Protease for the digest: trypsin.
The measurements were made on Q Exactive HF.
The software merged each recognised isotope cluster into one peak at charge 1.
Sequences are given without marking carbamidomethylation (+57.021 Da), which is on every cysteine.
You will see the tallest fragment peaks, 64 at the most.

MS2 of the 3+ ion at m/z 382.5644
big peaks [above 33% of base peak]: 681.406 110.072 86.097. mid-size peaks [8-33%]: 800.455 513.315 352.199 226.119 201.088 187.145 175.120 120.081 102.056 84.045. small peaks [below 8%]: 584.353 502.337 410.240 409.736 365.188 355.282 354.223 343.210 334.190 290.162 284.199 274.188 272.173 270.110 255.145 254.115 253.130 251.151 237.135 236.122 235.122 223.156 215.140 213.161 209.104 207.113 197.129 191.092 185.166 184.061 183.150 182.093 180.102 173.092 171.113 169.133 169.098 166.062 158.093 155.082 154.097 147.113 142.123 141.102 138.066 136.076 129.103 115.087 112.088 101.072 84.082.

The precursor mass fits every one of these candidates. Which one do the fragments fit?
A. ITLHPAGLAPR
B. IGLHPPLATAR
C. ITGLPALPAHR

A - ITLHPAGLAPR.

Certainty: 99%
Peak assignments:
- immonium L/I, 86.097
- immonium H, 110.072
- immonium R-NH3, 112.088
- int. PA-CO, 141.102
- y1-NH3, 158.093
- int. PA, 169.098
- int. GL, 171.113
- y1, 175.120
- a2, 187.145
- b2-H2O, 197.129
- b2, 215.140
- int. LH-CO, 223.156
- int. PAG, 226.119
- int. HP, 235.122
- int. LH, 251.151
- y2-NH3, 255.145
- y2, 272.173
- int. TLH-H2O, 334.190
- y3, 343.210
- int. TLH, 352.199
- y8^2, 409.736
- int. PAGLA, 410.240
- y5, 513.315
- y6, 584.353
- y7, 681.406